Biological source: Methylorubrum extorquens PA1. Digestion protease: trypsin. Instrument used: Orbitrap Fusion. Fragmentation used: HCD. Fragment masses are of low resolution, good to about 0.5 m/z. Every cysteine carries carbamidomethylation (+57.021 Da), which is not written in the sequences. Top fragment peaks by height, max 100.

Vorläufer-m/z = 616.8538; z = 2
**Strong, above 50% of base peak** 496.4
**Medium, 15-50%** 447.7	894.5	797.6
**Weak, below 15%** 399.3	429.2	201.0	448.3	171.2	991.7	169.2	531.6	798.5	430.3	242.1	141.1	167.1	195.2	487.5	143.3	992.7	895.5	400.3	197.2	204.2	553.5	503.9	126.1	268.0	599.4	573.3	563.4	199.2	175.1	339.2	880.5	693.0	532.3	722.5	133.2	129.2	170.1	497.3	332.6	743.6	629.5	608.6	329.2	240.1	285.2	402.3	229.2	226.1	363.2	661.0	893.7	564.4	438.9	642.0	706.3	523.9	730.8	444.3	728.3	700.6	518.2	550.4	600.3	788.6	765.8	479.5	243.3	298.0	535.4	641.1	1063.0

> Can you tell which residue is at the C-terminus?
Lysine (K).

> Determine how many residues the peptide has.
Number of residues: 13.

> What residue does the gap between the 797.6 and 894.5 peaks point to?
Gap 96.9: proline (P), residue mass 97.1.

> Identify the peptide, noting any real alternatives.
#1 VAAPPPATVPQGK (high, 99%)

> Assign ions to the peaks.
y2 (204.2) | y4 (429.2) | y8 (797.6) | y8++ (399.3) | y9 (894.5) | y9++ (447.7) | y10 (991.7) | y10++ (496.4) | b2 (171.2) | b3 (242.1) | a2 (143.3) | y8 13C (798.5) | y9 13C (895.5) | y10 13C (992.7)

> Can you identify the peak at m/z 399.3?
At m/z 399.3: y8++, corresponding to the last 8 residues (PATVPQGK), charge 2+.

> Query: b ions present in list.
b2 and b3.